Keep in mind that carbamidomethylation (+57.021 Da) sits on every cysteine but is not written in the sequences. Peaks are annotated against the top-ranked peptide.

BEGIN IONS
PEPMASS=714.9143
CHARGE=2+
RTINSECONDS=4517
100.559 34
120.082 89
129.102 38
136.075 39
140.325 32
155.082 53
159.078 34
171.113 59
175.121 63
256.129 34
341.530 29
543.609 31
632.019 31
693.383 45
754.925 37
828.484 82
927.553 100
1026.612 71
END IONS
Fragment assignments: [(120.082, "immonium F"), (155.082, "int(PG)"), (171.113, "a2+"), (175.121, "y1+"), (256.129, "b3+"), (828.484, "y8+"), (927.553, "y9+"), (1026.612, "y10+")]
ID: TPGFVVADLAALVR
Posterior probability: 90%
Elemental formula: C66H109N17O18 | Calculated monoisotopic mass: 1427.8136 Da | Precursor error: +0.3 ppm | Explained intensity: 61% | Cleavages seen: 5 of 13

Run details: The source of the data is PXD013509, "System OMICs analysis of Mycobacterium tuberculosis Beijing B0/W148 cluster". This sample is of Mycobacterium tuberculosis origin. The sample: material: cells; medium: Middlebrook 7H9 with OADC; extract: whole-cell lysate, in-gel trypsin digest. Enzyme used for proteolysis: trypsin. Measured on Q Exactive.